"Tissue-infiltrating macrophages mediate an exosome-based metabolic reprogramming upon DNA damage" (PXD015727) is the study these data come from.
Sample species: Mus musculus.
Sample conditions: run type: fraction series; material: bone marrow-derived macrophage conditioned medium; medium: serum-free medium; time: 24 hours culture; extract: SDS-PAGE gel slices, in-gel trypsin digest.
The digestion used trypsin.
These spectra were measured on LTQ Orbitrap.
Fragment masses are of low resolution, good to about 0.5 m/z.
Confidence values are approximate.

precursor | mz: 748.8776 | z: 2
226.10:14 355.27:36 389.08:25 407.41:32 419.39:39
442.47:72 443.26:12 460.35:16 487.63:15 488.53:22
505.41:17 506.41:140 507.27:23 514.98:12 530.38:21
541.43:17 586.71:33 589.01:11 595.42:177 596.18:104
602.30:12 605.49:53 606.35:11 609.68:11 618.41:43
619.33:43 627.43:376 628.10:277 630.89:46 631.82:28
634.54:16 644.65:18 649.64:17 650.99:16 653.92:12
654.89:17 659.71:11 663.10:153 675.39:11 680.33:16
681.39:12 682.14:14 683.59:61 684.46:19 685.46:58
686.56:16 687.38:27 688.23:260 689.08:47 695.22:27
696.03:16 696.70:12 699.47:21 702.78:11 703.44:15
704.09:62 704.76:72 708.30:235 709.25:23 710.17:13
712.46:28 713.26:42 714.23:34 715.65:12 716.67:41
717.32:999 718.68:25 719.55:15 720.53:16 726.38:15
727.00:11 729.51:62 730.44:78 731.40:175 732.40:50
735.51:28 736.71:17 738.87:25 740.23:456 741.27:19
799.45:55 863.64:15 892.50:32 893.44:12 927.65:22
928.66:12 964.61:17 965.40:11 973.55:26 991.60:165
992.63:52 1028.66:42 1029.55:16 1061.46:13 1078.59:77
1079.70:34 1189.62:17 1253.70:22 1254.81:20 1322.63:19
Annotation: y(3) 419.39, y(4) 506.41, y(5) 605.49, y(6) 799.45, y(7) 927.65, y(8) 1028.66, y(10) 1253.70, y(10)^2+ 627.43, y(11)^2+ 663.10, b(8) 892.50, b(9) 991.60, b(10) 1078.59, b(9)-H2O 973.55, p-H2O^2+ 740.23, y(4) isotope 507.27, y(5) isotope 606.35, b(8) isotope 893.44, y(7) isotope 928.66, b(9) isotope 992.63, y(8) isotope 1029.55, b(10) isotope 1079.70, y(10) isotope 1254.81
Likeliest peptide: ATAPQTQH(cam)VSPM(ox)R
How sure: 90%
Mods: carbamidomethylation on H8 and oxidation on M12 | Monoisotopic mass: 1495.7202 Da | Precursor mass error: +13.7 ppm | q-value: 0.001 | Source protein: Elongation factor 1-delta (Eef1d, P57776) | Protein's organism: Mus musculus | Residues whose order the peaks leave open: A1-T2, P4-Q5, P11-R13